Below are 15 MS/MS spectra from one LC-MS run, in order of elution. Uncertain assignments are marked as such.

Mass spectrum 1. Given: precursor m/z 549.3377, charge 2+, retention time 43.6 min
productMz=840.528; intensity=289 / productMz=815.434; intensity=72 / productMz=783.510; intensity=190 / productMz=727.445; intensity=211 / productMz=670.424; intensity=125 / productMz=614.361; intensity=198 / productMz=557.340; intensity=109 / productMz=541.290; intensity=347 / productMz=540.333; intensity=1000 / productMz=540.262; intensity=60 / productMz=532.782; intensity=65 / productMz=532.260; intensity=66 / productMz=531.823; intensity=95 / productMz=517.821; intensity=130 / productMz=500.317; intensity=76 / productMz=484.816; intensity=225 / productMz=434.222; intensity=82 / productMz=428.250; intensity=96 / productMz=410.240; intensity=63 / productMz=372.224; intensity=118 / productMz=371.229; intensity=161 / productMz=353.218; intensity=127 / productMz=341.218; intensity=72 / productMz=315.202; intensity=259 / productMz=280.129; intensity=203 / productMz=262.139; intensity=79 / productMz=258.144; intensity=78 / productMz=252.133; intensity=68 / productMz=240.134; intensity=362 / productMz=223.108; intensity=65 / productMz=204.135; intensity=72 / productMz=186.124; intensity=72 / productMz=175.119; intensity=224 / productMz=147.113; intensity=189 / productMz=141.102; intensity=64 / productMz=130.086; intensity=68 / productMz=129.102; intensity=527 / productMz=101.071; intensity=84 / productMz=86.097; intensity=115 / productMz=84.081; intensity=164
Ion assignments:
147.11 y1
315.20 y3
500.32 y4
614.36 y5
727.45 y6
840.53 y7
484.82 y8^2+
258.14 b2
371.23 b3
129.10 y1-H2O
130.09 y1-NH3
240.13 b2-H2O
353.22 b3-H2O
540.33 precursor-H2O^2+
341.22 internal-LIN
84.08 imm(K-NH3)
86.10 imm(L/I)
Match: EKLINK[+57.0215]PAK (likely)

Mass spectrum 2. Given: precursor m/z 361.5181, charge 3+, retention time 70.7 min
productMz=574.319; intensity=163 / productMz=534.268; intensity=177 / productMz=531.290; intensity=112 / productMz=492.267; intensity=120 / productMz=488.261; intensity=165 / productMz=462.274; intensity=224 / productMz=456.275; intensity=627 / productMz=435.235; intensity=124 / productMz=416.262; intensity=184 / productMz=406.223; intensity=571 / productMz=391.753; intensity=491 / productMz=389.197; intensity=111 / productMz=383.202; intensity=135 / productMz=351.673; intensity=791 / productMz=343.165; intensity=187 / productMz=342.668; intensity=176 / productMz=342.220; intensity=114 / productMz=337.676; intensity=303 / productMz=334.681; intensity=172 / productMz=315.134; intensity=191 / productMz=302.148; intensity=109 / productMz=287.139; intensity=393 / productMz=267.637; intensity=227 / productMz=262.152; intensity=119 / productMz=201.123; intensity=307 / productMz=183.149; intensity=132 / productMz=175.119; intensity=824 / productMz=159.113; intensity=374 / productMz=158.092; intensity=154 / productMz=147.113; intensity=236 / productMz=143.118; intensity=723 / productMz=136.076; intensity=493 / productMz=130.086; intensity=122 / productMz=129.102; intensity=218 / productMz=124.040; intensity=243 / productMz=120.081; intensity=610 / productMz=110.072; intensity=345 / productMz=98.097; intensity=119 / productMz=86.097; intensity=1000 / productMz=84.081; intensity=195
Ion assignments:
175.12 y1
416.26 y4
531.29 y5
334.68 y6^2+
383.20 y7^2+
158.09 y1-NH3
488.26 b5-CH4SO
534.27 internal-PHN[+0.9840]AL
86.10 imm(L/I)
110.07 imm(H)
Match: GM[+15.9949]LPHN[+0.9840]ALGR (confident)
Error: -1.3 ppm
Intensity explained: 27%

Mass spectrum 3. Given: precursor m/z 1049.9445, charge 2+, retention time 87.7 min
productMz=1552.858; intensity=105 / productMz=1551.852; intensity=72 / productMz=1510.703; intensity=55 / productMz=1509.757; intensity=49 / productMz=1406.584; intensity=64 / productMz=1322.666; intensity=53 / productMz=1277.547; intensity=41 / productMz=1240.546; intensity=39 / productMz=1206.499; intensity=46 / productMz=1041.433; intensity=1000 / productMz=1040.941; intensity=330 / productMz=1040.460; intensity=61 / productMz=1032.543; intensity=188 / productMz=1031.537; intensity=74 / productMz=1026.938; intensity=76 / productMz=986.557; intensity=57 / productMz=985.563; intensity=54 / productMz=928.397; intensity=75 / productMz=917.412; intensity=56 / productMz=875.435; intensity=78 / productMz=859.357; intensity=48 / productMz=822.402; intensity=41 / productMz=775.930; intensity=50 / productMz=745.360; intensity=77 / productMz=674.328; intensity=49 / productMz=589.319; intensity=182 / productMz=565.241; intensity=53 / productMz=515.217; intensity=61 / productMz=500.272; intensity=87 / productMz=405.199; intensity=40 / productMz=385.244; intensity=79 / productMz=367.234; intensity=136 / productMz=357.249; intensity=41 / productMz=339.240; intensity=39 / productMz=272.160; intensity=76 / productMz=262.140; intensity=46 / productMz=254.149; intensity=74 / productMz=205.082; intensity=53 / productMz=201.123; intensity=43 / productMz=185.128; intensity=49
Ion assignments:
262.14 y2
565.24 y5
1040.46 y9
1240.55 y11
928.40 y17^2+
515.22 b4
859.36 b8
1206.50 b11
1277.55 b12
1406.58 b13
1040.94 precursor-H2O^2+
1041.43 precursor-NH3^2+
Match: QDRDSGAEAEFAEQSSES[+27.9949]K (probable)
Error: +1.0 ppm
Intensity explained: 48%

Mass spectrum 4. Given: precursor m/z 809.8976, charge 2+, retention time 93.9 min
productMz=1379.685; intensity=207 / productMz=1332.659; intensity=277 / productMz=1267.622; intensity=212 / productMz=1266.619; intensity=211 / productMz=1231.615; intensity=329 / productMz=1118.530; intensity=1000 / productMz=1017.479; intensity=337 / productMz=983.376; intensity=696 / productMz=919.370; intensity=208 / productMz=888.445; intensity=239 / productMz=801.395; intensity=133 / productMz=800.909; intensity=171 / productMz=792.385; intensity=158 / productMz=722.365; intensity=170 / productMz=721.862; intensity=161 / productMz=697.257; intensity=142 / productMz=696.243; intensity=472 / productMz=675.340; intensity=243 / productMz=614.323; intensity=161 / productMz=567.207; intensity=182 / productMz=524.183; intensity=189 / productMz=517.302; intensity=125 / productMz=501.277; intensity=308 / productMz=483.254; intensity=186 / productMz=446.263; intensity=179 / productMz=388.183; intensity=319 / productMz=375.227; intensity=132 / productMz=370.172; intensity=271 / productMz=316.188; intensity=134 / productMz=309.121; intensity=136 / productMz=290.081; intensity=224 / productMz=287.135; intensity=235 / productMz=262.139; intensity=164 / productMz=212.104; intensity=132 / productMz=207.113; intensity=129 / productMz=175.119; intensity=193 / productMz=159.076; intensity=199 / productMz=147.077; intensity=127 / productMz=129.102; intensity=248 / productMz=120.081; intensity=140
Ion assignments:
262.14 y2
375.23 y3
446.26 y4
517.30 y5
888.45 y8
1017.48 y9
1118.53 y10
1231.62 y11
1332.66 y12
159.08 b2
287.14 b3
388.18 b4
501.28 b5
129.10 y1-H2O
721.86 y13-H2O^2+
722.37 y13-NH3^2+
370.17 b4-H2O
483.25 b5-H2O
800.91 precursor-H2O^2+
801.40 precursor-NH3^2+
316.19 internal-TLT
Match: SAQTLTEDQQAALS[+27.9949]K (probable)
Error: -2.4 ppm
Intensity explained: 56%

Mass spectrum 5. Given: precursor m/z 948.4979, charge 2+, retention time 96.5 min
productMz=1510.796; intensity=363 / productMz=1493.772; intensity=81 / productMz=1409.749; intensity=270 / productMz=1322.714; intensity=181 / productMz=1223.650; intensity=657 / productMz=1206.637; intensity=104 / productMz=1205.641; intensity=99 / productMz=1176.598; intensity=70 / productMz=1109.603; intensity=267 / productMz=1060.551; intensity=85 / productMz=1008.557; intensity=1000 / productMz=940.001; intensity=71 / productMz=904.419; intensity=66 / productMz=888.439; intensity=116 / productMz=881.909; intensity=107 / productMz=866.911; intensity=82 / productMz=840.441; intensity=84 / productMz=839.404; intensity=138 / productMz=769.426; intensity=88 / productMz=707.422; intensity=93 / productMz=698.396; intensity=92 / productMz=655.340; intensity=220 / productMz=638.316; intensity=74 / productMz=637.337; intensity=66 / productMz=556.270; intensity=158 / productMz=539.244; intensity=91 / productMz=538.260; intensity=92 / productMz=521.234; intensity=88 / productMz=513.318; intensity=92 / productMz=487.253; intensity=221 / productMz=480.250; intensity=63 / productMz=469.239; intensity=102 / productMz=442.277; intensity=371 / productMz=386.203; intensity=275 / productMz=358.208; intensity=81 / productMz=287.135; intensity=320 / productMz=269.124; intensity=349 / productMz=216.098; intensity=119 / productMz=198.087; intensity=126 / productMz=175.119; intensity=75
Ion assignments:
175.12 y1
442.28 y4
513.32 y5
698.40 y7
769.43 y8
1008.56 y11
1109.60 y12
1223.65 y13
1322.71 y14
1409.75 y15
1510.80 y16
216.10 b2
287.14 b3
386.20 b4
487.25 b5
888.44 b9
1205.64 y13-H2O
1493.77 y16-NH3
198.09 b2-H2O
269.12 b3-H2O
469.24 b5-H2O
556.27 b6-H2O
655.34 b7-H2O
358.21 a4
1206.64 y13-H2O isotope
Match: [+57.0215]-GTAVTSVNTPAAANAAPVAR (likely)

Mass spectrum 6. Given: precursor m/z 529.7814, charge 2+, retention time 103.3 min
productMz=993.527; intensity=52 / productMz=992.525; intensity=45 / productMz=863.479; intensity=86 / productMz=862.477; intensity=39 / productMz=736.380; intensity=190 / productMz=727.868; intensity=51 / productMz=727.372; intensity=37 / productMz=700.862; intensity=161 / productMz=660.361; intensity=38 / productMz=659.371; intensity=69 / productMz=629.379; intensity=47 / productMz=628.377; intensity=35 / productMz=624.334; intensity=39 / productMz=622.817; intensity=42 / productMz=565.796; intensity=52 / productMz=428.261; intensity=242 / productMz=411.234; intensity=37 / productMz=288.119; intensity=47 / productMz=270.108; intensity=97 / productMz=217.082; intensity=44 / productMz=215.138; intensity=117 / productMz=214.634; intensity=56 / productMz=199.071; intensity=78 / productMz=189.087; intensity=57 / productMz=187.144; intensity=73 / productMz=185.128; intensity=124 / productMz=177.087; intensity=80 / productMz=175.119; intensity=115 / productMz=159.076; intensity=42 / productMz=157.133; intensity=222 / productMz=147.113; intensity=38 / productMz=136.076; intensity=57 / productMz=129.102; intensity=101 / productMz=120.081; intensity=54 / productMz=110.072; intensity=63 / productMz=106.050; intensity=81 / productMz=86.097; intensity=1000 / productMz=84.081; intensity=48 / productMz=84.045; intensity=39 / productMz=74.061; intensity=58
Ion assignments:
106.05 y1
177.09 y2
159.08 y2-H2O
624.33 b6-H2O
863.48 b9-H2O
215.14 a2
74.06 imm(T)
84.05 imm(E-H2O)
86.10 imm(L/I)
Match: EIGLQTPAAAS picked at isotope +1 (possible)

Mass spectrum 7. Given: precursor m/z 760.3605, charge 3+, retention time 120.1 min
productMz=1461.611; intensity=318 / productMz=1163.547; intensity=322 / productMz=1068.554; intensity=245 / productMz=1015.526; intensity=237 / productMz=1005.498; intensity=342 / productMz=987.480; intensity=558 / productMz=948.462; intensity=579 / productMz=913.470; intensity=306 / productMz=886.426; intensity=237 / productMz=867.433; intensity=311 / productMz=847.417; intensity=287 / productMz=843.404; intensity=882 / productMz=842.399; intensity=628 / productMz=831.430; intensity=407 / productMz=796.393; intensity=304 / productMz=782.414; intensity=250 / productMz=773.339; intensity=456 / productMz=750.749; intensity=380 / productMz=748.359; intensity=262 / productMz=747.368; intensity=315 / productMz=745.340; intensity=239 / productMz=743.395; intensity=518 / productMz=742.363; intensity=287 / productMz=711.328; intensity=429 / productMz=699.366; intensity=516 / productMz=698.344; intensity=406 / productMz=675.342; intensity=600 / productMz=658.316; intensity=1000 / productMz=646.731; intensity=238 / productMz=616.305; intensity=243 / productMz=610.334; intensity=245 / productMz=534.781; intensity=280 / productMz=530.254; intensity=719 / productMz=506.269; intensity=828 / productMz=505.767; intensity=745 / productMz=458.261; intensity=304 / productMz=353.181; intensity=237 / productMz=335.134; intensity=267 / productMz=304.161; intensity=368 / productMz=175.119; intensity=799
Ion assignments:
175.12 y1
847.42 y7
948.46 y8
1163.55 y10
610.33 b6
796.39 b8
867.43 b9
530.25 y9-NH3^2+
Match: RGEPGLGEATM[+15.9949]SQTDDELSIR picked at isotope +1 (probable)
Intensity explained: 21%

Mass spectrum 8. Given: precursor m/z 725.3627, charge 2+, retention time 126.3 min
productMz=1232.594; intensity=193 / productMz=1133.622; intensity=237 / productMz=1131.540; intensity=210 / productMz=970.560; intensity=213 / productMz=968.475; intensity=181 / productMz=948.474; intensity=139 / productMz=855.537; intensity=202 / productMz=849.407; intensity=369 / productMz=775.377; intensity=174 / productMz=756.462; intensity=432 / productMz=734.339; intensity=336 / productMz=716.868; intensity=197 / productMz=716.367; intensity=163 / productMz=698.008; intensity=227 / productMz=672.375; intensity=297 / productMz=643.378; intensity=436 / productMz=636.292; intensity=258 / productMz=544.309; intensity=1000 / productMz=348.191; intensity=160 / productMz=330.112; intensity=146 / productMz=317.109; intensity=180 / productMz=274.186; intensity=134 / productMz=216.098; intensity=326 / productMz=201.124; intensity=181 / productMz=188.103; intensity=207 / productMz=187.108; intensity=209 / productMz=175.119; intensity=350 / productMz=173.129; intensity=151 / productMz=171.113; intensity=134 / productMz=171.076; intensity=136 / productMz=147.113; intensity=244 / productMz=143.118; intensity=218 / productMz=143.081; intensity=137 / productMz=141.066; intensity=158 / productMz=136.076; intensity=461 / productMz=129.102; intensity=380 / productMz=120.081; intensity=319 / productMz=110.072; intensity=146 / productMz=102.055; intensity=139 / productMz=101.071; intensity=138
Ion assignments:
147.11 y1
348.19 y4
544.31 y6
643.38 y7
756.46 y8
855.54 y9
970.56 y10
1133.62 y11
317.11 b3
129.10 y1-H2O
187.11 y2-NH3
716.37 precursor-H2O^2+
136.08 imm(Y)
716.87 precursor-H2O^2+ isotope
Match: NN[+0.9840]SYDVIVPVSGGK (likely); or N[+0.9840]NSYDVIVPVSGGK (unlikely)
These differ only in where the modification sits.

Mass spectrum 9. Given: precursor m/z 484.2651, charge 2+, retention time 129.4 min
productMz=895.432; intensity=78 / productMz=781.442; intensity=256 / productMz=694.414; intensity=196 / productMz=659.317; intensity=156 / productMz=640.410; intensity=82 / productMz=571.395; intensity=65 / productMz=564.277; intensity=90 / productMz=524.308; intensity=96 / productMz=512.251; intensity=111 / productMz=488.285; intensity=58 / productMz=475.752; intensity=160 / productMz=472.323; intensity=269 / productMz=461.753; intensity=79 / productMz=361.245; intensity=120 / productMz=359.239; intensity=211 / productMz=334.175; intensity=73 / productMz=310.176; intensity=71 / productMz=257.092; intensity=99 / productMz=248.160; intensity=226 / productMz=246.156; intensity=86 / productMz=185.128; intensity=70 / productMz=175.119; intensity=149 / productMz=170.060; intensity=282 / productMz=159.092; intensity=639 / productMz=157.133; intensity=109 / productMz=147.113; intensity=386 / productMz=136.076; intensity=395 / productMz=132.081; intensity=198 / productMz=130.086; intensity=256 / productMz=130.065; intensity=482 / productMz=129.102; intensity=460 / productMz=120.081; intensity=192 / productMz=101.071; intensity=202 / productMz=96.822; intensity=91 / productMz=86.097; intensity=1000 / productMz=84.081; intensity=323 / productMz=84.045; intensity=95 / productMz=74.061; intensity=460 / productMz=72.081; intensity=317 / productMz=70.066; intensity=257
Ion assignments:
147.11 y1
248.16 y2
361.25 y3
524.31 y4
694.41 y6
781.44 y7
129.10 y1-H2O
130.09 y1-NH3
475.75 precursor-NH3^2+
334.18 internal-GLY
74.06 imm(T)
84.08 imm(K-NH3)
86.10 imm(L/I)
136.08 imm(Y)
159.09 imm(W)
Match: WSGLYITK (confident)
Error: -1.9 ppm
Intensity explained: 56%

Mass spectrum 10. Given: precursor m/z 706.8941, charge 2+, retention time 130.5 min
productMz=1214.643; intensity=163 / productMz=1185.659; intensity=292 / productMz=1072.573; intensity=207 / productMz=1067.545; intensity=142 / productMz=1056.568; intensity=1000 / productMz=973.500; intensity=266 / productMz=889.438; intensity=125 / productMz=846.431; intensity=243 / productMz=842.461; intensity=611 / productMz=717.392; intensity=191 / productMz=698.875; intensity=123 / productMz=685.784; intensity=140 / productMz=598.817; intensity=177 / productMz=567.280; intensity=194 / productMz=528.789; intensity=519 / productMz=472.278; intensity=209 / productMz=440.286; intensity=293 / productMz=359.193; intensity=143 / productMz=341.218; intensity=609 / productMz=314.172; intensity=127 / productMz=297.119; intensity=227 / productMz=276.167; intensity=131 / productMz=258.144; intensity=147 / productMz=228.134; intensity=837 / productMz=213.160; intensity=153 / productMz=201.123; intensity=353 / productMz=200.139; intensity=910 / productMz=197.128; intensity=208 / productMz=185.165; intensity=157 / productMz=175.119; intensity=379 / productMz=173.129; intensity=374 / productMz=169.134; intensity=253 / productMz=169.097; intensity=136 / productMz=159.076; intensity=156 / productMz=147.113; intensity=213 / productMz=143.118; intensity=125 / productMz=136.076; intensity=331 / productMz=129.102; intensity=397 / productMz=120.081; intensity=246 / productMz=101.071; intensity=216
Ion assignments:
147.11 y1
472.28 y4
842.46 y8
973.50 y9
1072.57 y10
1185.66 y11
228.13 b2
341.22 b3
440.29 b4
129.10 y1-H2O
101.07 a1
200.14 a2
Match: [+57.0215]-AVIVMPATTPEVK (likely)

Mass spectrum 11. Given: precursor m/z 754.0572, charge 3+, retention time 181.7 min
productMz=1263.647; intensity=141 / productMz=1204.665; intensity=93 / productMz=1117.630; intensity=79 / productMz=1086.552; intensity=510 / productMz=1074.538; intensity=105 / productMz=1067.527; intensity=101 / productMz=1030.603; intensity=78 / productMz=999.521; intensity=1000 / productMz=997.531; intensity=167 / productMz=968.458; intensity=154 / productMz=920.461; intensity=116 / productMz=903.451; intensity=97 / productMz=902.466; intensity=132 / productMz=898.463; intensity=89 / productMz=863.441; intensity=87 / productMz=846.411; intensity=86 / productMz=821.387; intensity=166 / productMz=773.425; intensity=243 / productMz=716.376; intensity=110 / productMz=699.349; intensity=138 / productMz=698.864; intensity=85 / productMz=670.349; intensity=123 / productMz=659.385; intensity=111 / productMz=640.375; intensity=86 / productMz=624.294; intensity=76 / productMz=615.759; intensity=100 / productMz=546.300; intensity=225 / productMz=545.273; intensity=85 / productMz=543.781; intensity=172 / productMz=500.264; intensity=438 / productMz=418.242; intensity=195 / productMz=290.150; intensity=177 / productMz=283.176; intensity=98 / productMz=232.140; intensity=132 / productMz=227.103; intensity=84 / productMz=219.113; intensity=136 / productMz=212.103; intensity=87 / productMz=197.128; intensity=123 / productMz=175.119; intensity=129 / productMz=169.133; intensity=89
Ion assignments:
175.12 y1
232.14 y2
418.24 y4
546.30 y5
659.39 y6
773.43 y7
902.47 y8
999.52 y9
500.26 y9^2+
1086.55 y10
543.78 y10^2+
670.35 y13^2+
698.86 y14^2+
219.11 b2
290.15 b3
716.38 b7
863.44 b8
920.46 b9
1074.54 b11
699.35 b7-NH3
846.41 b8-NH3
212.10 internal-GPG
227.10 internal-PE
Match: FAALNQAFGPGVSPENLQSVGR picked at isotope +1 (confident)
Intensity explained: 72%

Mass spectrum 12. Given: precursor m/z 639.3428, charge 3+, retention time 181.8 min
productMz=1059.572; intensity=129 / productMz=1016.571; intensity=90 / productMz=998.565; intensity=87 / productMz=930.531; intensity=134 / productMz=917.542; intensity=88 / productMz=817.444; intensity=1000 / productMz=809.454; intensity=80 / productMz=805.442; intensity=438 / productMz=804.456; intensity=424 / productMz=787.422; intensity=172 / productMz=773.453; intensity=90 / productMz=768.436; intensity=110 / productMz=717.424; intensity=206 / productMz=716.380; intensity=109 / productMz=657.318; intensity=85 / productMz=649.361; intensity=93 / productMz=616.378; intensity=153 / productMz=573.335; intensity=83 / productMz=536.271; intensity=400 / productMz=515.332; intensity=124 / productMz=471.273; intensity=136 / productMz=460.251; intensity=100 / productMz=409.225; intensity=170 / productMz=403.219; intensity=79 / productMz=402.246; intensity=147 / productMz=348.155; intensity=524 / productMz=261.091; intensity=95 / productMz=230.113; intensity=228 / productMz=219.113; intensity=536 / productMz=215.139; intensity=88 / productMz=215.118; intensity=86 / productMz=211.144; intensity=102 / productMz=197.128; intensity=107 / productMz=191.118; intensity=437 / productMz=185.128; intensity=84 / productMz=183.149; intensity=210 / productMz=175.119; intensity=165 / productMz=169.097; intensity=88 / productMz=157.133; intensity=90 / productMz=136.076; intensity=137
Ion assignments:
175.12 y1
402.25 y3
515.33 y4
616.38 y5
717.42 y6
804.46 y7
917.54 y8
230.11 b2
657.32 b6
403.22 internal-LSTT
Match: TQLQGQ[+0.9840]VDQLSTTIINR (possible); or TQLQ[+0.9840]GQVDQLSTTIINR (unlikely)
These differ only in where the modification sits.

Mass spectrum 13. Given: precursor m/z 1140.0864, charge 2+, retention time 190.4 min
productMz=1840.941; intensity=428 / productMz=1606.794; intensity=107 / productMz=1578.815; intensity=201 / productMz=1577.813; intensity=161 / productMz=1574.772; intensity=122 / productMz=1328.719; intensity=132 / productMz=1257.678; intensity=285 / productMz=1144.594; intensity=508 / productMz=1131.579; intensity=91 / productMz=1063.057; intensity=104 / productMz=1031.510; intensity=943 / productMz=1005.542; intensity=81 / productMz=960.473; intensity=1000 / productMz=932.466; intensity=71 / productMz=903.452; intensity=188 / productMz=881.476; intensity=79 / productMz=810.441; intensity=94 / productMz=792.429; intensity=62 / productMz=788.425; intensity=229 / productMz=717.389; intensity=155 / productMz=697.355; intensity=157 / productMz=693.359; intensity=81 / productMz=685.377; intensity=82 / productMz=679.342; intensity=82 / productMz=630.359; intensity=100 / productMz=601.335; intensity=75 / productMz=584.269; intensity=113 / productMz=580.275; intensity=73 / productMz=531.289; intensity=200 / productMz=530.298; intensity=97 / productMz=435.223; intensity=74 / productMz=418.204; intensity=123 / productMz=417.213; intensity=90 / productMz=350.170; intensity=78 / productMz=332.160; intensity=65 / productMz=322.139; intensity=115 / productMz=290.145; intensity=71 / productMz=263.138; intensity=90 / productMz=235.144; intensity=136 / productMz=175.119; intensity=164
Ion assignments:
175.12 y1
685.38 y5
1005.54 y17^2+
1063.06 y18^2+
1131.58 precursor-NH3^2+
Match: GPN[+0.9840]GLSLDKLQNDIQPWQVR (possible)

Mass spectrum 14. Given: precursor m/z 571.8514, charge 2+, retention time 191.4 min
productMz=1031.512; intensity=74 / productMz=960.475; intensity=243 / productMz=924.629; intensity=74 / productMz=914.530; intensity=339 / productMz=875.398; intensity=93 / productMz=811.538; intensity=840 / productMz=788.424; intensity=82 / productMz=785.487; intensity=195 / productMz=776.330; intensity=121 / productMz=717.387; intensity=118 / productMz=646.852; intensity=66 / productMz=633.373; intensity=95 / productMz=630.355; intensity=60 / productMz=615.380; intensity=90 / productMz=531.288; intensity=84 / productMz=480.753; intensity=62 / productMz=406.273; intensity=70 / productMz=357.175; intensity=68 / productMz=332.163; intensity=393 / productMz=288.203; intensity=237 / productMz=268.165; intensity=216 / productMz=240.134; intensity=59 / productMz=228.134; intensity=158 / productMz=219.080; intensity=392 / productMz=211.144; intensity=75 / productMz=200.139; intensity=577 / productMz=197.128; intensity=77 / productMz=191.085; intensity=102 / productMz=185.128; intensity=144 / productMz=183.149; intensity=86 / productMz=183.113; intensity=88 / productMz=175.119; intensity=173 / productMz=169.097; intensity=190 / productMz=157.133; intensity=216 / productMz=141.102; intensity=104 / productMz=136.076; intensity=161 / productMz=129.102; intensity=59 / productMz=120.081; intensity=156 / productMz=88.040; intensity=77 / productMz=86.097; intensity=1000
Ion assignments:
175.12 y1
288.20 y2
811.54 y7
406.27 y7^2+
924.63 y8
219.08 b2
332.16 b3
268.17 b3-CH4SO
191.09 a2
157.13 internal-AL-CO
183.15 internal-LP-CO
185.13 internal-AL
211.14 internal-LP
86.10 imm(L/I)
Match: M[+15.9949]ALPSLLILR (possible)

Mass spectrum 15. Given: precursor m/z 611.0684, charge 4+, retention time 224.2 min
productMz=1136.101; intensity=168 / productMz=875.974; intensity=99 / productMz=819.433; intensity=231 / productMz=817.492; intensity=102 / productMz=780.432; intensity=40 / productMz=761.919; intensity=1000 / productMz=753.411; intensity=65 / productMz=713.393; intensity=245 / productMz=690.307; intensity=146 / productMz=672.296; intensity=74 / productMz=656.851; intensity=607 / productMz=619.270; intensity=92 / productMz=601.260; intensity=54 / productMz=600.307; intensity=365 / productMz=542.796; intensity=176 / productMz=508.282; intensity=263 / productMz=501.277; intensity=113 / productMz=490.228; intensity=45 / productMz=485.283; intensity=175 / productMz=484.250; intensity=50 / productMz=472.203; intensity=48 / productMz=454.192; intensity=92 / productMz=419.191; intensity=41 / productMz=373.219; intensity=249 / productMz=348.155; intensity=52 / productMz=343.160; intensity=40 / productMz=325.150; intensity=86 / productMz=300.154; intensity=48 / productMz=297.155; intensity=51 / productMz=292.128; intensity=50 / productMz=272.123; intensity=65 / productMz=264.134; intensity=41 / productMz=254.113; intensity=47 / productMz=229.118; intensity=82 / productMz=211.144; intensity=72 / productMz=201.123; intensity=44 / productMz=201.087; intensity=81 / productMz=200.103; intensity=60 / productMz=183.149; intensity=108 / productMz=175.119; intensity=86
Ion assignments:
175.12 y1
485.28 y8^2+
542.80 y9^2+
600.31 y10^2+
656.85 y11^2+
713.39 y12^2+
761.92 y13^2+
508.28 y13^3+
819.43 y14^2+
875.97 y15^2+
201.09 b2
272.12 b3
343.16 b4
472.20 b5
619.27 b6
690.31 b7
753.41 y13-NH3^2+
254.11 b3-H2O
325.15 b4-H2O
454.19 b5-H2O
601.26 b6-H2O
672.30 b7-H2O
183.15 internal-PL-CO
201.12 internal-LS
211.14 internal-PL
229.12 internal-LD
300.15 internal-ALD
348.16 internal-AEF
419.19 internal-AAEF
Match: EAAAEFALDPLLDDLSNNRPLR picked at isotope +1 (confident)
Intensity explained: 83%

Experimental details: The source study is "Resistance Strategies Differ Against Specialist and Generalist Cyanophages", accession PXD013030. Conditions of this sample: organism: Synechococcus; treatment: uninfected. Proteins were proteolysed with trypsin. Data were collected with HCD fragmentation on Q Exactive.